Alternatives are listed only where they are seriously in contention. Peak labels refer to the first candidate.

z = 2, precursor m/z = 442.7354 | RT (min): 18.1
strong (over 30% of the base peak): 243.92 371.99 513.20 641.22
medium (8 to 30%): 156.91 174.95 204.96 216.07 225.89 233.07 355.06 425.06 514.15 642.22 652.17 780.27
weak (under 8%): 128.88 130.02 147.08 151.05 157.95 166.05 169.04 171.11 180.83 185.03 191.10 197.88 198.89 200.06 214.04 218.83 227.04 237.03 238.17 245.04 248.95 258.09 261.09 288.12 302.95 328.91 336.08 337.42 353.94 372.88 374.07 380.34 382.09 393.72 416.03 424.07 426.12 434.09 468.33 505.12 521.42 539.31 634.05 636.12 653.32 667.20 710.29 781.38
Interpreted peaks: 174.95 is y1; 288.12 is y2; 416.03 is y3; 513.20 is y4; 641.22 is y5; 243.92 is b2; 371.99 is b3; 710.29 is b6; 156.91 is y1-H2O; 225.89 is b2-H2O; 353.94 is b3-H2O; 355.06 is b3-NH3; 216.07 is a2; 372.88 is b3 iso1; 514.15 is y4 iso1; 642.22 is y5 iso1
Candidate peptides:
1) NEQPQIR [0.99]
Modifications: none
Formula: C36H61N13O13
Calculated monoisotopic mass: 883.4512 Da
Mass error: +5.7 ppm
Intensity explained: 62%
Bonds covered: 5 of 6
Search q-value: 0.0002
Source protein: Intermembrane phospholipid transport system binding protein MlaC (mlaC, P0ADV7)
Taxon: Escherichia coli
Precursor neutral mass: 883.456 Da

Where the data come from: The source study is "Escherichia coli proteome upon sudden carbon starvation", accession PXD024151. The analysed material came from Escherichia coli. The sample: material: cells. Digestion protease: trypsin. For these measurements the instrument was LTQ Orbitrap Elite and fragmentation was done by CID. The fragment scans are low resolution (about ±0.5 m/z).